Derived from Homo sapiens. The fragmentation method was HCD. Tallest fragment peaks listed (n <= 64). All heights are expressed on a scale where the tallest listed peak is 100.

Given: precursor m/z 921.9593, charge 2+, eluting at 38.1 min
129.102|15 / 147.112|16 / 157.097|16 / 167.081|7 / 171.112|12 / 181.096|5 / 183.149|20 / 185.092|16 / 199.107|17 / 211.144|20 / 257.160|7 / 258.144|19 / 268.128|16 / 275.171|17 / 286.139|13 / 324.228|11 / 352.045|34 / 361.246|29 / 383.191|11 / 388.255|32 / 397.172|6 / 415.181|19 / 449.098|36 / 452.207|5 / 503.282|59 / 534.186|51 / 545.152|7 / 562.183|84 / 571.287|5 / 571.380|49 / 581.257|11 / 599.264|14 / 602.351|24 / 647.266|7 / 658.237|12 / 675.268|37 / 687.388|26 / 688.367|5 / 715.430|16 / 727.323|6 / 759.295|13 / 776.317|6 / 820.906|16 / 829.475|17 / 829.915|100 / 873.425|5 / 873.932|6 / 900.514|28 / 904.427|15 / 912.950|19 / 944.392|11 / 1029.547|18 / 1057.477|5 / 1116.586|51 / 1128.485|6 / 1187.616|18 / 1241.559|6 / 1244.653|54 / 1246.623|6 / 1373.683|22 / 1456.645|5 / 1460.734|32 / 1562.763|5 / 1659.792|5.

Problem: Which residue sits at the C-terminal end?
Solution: Residue: lysine (K).

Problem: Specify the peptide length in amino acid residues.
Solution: 18 amino acid residues.

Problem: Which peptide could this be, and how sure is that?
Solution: PSPTSEGASEANLVDLQK (high)

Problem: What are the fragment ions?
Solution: y(1)-H2O+ = 129.102, y(1)+ = 147.112, a(2)+ = 157.097, b(2)-H2O+ = 167.081, internal-PT-CO = 171.112, internal-PT-H2O = 181.096, b(2)+ = 185.092, internal-PT = 199.107, y(2)-H2O+ = 257.160, y(2)-NH3+ = 258.144, internal-SPT-H2O = 268.128, y(2)+ = 275.171, internal-SPT = 286.139, b(4)+ = 383.191, y(3)+ = 388.255, internal-PTSE = 415.181, b(5)-H2O+ = 452.207, y(4)+ = 503.282, b(6)-H2O+ = 581.257, b(6)+ = 599.264, y(5)+ = 602.351, y(6)+ = 715.430, b(8)+ = 727.323, y(16)-H2O++ = 820.906, y(7)+ = 829.475, y(16)++ = 829.915, y(17)++ = 873.425, y(17)++ M+1 = 873.932, y(8)+ = 900.514, precursor-H2O++ = 912.950, y(9)+ = 1029.547, y(10)+ = 1116.586, b(12)+ = 1128.485, y(11)+ = 1187.616, b(13)+ = 1241.559, y(12)+ = 1244.653, y(13)+ = 1373.683, y(14)+ = 1460.734

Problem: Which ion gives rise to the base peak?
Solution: m/z 829.915 is assigned as y(16)++, that is, the last 16 residues (PTSEGASEANLVDLQK), charge 2+.

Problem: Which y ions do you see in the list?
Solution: y1, y2, y3, y4, y5, y6, y7, y8, y9, y10, y11, y12, y13, y14, y16 and y17.